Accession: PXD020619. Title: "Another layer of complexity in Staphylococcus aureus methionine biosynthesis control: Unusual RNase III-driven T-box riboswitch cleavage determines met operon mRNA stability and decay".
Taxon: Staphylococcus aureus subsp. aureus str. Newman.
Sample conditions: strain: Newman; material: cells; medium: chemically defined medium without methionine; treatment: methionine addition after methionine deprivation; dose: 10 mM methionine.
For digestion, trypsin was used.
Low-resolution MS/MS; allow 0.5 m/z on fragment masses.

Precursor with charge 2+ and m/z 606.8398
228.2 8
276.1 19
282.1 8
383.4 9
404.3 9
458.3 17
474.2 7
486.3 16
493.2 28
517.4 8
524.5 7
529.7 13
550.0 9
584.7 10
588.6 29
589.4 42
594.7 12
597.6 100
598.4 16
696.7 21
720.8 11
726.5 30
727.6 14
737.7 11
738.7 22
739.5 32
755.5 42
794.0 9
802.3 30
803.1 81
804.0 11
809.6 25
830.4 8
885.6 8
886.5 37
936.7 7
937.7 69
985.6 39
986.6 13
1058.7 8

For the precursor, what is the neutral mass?
Neutral mass: 1211.665 Da; formula: (m/z − 1.00728) × 2.

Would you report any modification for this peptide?
Reportable modification: yes; a heavy SILAC label on K10.

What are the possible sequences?
#1 FQQIEAIEVK(+8) [secure, 98%]

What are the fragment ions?
597.6 [parent-H2O(2+)], 937.7 [y8], 809.6 [y7], 696.7 [y6], 276.1 [b2], 404.3 [b3], 383.4 [y3], 517.4 [b4], 1058.7 [b9], 830.4 [b7], 524.5 [y9-H2O(2+)]

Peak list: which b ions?
b2, b3, b4, b7 and b9.